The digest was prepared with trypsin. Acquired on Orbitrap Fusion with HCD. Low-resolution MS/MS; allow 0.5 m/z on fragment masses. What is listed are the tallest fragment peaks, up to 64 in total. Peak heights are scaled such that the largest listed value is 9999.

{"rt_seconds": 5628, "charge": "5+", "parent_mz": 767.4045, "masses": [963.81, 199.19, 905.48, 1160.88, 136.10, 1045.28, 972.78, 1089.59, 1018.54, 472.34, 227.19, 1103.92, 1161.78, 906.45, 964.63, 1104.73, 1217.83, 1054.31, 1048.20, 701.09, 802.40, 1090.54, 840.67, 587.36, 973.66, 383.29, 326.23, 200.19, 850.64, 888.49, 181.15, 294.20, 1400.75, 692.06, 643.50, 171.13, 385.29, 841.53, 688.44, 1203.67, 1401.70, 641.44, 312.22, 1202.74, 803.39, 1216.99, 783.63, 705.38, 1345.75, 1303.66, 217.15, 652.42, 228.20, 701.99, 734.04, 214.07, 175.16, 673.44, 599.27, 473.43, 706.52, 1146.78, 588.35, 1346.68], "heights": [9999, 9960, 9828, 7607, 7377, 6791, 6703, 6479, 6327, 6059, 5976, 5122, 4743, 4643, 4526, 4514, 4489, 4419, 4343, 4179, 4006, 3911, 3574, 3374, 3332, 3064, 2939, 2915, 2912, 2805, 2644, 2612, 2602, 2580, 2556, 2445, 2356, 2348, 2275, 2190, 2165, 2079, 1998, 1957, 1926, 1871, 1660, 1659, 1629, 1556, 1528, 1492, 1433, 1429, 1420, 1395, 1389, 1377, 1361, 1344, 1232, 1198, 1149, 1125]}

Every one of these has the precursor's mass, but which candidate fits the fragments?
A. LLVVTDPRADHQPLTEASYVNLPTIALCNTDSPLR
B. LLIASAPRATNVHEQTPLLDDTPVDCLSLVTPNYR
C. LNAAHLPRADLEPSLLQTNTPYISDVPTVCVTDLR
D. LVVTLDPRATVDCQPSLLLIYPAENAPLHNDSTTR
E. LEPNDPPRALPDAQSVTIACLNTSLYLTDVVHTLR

Option A. The b and y ions that match come to 26 for A, 3 for B, 8 for C, 8 for D and 6 for E.

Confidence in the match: 0.99
Fragment matches:
  136.10 imm. Y
  175.16 y(1)+
  199.19 a(2)+
  227.19 b(2)+
  294.20 y(5)++
  326.23 b(3)+
  385.29 y(3)+
  472.34 y(4)+
  473.43 y(4)+ M+1
  587.36 y(5)+
  588.35 y(5)+ M+1
  641.44 b(6)+
  652.42 y(12)++
  673.44 b(12)++
  688.44 y(6)+
  701.09 y(13)++
  802.40 y(7)+
  803.39 y(7)+ M+1
  888.49 y(8)-NH3+
  905.48 y(8)+
  906.45 y(8)+ M+1
  972.78 b(18)++
  1018.54 y(9)+
  1045.28 b(19)-H2O++
  1054.31 b(19)++
  1089.59 y(10)+
  1090.54 y(10)+ M+1
  1103.92 b(20)++
  1160.88 b(21)++
  1202.74 y(11)+
  1216.99 b(22)++
  1303.66 y(12)+
  1345.75 b(12)+
  1346.68 b(12)+ M+1
  1400.75 y(13)+
  1401.70 y(13)+ M+1